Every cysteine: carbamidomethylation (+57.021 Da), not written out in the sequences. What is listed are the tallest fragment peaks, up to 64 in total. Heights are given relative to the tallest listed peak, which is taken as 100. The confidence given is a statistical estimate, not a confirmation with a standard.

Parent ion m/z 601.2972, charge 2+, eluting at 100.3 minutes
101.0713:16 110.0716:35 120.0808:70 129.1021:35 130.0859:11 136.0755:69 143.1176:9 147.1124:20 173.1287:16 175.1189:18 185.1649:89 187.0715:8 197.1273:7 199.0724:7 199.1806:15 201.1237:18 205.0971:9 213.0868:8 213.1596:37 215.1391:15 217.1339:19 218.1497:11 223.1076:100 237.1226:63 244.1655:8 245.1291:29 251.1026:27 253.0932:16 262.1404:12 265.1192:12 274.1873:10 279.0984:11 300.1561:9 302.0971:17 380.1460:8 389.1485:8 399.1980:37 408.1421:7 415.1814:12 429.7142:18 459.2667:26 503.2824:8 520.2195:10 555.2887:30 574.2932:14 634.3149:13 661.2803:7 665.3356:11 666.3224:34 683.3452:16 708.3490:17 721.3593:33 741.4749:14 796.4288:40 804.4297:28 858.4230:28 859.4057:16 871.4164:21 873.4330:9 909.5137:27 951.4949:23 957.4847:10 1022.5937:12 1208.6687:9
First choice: SYFGLMQEVK
Assignment confidence: near certain
Other candidates: nothing close
Molecular formula: C55H84N12O16S | Bonds covered: 4 of 9 | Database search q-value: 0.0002 | Residues the ladder does not order: S1-Y2, G4-M6, Q7-V9
Peak identities: 147.11: y1+, 503.28: y4+, 804.43: y7+, 951.49: y8+, 251.10: b2+, 129.10: y1-H2O+, 130.09: y1-NH3+, 223.11: a2+, 389.15: int(MQE), 101.07: Imm-Q, 120.08: Imm-F, 136.08: Imm-Y

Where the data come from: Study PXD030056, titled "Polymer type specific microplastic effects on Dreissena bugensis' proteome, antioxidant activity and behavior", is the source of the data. Organism of origin: Dreissena rostriformis bugensis. Sample details: material: digestive gland. The peptides come from proteins digested with trypsin. Measured on Q Exactive HF-X.